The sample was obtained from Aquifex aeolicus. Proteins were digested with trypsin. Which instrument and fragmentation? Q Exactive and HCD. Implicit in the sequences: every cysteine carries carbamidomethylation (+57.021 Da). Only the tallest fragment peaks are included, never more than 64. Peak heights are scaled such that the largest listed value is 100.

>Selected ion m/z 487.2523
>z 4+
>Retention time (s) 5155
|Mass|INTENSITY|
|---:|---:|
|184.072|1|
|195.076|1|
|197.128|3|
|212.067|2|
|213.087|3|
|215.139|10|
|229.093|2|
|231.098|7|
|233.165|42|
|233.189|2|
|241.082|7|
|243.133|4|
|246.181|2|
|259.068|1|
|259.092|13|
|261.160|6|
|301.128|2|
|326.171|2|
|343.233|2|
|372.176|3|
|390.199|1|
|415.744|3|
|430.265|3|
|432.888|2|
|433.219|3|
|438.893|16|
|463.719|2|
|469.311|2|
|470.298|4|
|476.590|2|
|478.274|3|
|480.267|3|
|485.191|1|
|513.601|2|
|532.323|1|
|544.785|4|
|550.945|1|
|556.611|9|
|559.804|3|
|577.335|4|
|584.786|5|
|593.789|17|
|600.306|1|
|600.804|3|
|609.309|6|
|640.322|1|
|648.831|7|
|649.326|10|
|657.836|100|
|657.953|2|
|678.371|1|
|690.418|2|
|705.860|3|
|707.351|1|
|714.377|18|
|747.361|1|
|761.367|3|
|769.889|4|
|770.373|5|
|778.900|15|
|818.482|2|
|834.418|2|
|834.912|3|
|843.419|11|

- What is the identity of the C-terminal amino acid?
  Lysine, i.e. K.

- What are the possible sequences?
  FIEEIPEEERRELEK
Conf.: 99%

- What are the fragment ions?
  int(IE-CO) at 215.139; int(EE-CO) at 231.098; a2 at 233.165; int(EE-H2O) at 241.082; int(IE) at 243.133; int(EE) at 259.092; b2 at 261.160; int(IEE) at 372.176; b3 at 390.199; y6++ at 415.744; y10+++ at 438.893; y11+++ at 476.590; y7++ at 480.267; int(PEEE) at 485.191; y8++ at 544.785; y14+++ at 600.306; y9++ at 609.309; y10-H2O++ at 648.831; y10-NH3++ at 649.326; y10++ at 657.836; b11-H2O++ at 705.860; y11++ at 714.377; y12-H2O++ at 769.889; b12-H2O++ at 770.373; y12++ at 778.900; y13-H2O++ at 834.418; y13-NH3++ at 834.912; y13++ at 843.419
Probable second peptide in the scan: NNLYHQIFSPVK, charge 3, m/z 487.26; its peaks: b2 at 229.093; y2 at 246.181; y3 at 343.233; y4 at 430.265; y5 at 577.335; y6 at 690.418; y7 at 818.482